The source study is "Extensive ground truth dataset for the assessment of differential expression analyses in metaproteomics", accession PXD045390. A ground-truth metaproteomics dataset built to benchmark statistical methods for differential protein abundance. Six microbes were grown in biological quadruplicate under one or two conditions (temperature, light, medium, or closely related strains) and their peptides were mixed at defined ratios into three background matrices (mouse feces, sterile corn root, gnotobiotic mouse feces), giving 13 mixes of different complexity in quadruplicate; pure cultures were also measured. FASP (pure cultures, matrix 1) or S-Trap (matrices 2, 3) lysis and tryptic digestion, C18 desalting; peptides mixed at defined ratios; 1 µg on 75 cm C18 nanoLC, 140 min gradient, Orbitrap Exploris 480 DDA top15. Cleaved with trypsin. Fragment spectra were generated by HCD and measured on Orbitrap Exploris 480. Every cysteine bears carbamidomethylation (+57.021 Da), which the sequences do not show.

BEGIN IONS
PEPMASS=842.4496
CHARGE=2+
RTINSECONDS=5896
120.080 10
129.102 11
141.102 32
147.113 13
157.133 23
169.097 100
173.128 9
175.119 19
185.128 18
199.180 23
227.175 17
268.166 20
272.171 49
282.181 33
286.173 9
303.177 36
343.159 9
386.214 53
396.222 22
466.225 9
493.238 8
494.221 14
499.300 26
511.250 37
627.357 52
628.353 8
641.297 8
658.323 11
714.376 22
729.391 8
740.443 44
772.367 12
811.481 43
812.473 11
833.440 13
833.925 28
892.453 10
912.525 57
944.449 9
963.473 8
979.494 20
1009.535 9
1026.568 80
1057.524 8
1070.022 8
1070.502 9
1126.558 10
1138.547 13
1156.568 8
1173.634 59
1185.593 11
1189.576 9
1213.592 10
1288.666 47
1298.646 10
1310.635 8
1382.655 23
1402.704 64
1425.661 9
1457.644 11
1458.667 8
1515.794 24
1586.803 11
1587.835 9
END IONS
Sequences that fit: {"PALNDFNTALQINPR": "99%"}
Calculated monoisotopic mass: 1682.8740 Da
Share of listed intensity explained: 75%
Cleavages seen: 13 of 14
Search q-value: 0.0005
Observed mass: 1682.885 Da
Peaks accounted for:
m/z 175.12: y1
m/z 272.17: y2
m/z 386.21: y3
m/z 499.30: y4
m/z 627.36: y5
m/z 740.44: y6
m/z 811.48: y7
m/z 912.53: y8
m/z 1026.57: y9
m/z 1173.63: y10
m/z 1288.67: y11
m/z 1402.70: y12
m/z 1515.79: y13
m/z 169.10: b2
m/z 282.18: b3
m/z 396.22: b4
m/z 511.25: b5
m/z 658.32: b6
m/z 772.37: b7
m/z 944.45: b9
m/z 1057.52: b10
m/z 1185.59: b11
m/z 1009.54: y9-17
m/z 493.24: b5-18
m/z 494.22: b5-17
m/z 641.30: b6-17
m/z 141.10: a2
m/z 833.44: p-18^2
m/z 833.93: p-17^2
m/z 157.13: internal AL-28
m/z 185.13: internal AL
m/z 268.17: internal TAL-18
m/z 286.17: internal TAL
m/z 343.16: internal LND
m/z 120.08: immonium F